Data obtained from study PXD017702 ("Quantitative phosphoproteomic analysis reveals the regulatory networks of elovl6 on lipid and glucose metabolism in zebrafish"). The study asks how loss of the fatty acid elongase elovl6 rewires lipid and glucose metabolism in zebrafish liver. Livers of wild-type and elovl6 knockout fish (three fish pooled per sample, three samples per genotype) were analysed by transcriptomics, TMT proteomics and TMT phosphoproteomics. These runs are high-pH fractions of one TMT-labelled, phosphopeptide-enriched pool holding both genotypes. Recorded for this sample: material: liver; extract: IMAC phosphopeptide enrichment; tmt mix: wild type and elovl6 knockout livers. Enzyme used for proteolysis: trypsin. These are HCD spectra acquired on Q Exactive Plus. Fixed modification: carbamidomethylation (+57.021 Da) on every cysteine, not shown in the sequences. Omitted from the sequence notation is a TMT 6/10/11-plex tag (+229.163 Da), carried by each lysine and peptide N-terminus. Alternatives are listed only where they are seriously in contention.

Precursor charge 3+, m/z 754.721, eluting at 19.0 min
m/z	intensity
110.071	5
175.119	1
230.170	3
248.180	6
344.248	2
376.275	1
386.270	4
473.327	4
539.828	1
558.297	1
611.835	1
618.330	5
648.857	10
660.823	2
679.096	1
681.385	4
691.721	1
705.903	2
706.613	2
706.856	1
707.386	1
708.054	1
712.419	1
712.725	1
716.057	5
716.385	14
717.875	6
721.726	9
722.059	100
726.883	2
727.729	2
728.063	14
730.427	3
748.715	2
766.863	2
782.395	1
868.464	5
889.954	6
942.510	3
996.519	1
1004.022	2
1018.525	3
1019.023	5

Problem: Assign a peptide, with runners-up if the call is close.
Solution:
- RPGCVS[+79.9663]PTRPDEQPK, 0.99

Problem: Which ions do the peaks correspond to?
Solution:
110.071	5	?
175.119	1	?
230.170	3	intact tag
248.180	6	?
344.248	2	?
376.275	1	y1
386.270	4	b1
473.327	4	y2
539.828	1	?
558.297	1	?
611.835	1	b9-H3PO4++
618.330	5	?
648.857	10	y9++
660.823	2	b9++
679.096	1	?
681.385	4	?
691.721	1	?
705.903	2	?
706.613	2	?
706.856	1	?
707.386	1	?
708.054	1	?
712.419	1	y4-H2O
712.725	1	?
716.057	5	?
716.385	14	?
717.875	6	b11-H3PO4++
721.726	9	?
722.059	100	prec-H3PO4+++
726.883	2	?
727.729	2	?
728.063	14	?
730.427	3	y4
748.715	2	prec-H2O+++
766.863	2	b11++
782.395	1	b12-H3PO4++
868.464	5	b6-H3PO4
889.954	6	y14-H3PO4++
942.510	3	y6
996.519	1	?
1004.022	2	?
1018.525	3	?
1019.023	5	?

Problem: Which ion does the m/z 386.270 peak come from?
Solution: The peak at m/z 386.270 belongs to b1, i.e. the first residue (R), charge 1+.

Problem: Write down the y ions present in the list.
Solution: y1, y2, y4, y6 and y9.